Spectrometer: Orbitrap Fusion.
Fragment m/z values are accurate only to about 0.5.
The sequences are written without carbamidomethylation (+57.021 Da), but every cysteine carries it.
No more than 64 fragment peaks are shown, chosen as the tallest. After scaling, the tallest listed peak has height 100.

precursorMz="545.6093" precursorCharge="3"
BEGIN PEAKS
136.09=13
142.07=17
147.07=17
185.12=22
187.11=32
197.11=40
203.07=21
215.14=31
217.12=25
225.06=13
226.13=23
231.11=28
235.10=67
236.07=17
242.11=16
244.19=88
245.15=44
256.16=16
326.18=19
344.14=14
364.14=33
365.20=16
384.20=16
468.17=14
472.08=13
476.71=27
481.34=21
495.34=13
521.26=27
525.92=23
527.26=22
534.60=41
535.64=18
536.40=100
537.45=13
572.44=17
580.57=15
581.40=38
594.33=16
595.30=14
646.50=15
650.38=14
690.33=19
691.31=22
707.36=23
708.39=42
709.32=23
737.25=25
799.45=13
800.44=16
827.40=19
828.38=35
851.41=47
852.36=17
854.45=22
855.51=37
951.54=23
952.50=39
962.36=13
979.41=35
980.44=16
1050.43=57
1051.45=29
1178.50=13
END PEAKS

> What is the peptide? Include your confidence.
* ITELQAQNSEHQAR[Label:13C(6)15N(4)] (confident)

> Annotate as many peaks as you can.
- y1, 185.12
- a2, 187.11
- b2-H2O, 197.11
- b2, 215.14
- y2, 256.16
- b3-H2O, 326.18
- b3, 344.14
- y3, 384.20
- y8-H2O++, 481.34
- y4, 521.26
- y9++, 525.92
- y11++, 646.50
- y5, 650.38
- b12++, 690.33
- y6, 737.25
- y7, 851.41
- y7 isotope, 852.36
- y8-NH3, 962.36
- y8, 979.41
- y8 isotope, 980.44
- y9, 1050.43
- y9 isotope, 1051.45
- y10, 1178.50